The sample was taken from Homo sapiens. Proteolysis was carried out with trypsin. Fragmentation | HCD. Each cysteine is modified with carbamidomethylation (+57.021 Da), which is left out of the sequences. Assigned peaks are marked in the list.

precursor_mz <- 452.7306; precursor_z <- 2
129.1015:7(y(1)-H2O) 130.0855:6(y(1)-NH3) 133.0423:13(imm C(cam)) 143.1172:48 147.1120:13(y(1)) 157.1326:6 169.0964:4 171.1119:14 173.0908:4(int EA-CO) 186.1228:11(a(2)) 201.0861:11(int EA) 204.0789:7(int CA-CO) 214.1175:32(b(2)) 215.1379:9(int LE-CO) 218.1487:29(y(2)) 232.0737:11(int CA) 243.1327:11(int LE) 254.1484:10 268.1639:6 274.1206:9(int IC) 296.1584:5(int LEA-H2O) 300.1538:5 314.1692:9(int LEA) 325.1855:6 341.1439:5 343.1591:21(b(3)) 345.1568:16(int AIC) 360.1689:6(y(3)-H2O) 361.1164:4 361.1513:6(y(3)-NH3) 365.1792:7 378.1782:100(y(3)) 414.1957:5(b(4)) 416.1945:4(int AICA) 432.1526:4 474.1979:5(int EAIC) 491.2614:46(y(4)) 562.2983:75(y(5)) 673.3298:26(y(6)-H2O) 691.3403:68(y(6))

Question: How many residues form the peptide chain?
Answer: 8 residues in total.

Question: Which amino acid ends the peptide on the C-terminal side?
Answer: K, lysine.

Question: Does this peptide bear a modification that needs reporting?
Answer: Yes. Modification entry: carbamylation on the N-terminus.

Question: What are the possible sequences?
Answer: (carb)-GLEAICAK [99%]

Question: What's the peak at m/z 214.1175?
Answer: The ion observed at m/z 214.1175 is b(2). It represents the first 2 residues (GL), charge 1+.

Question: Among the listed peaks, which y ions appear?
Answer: y1, y2, y3, y4, y5 and y6.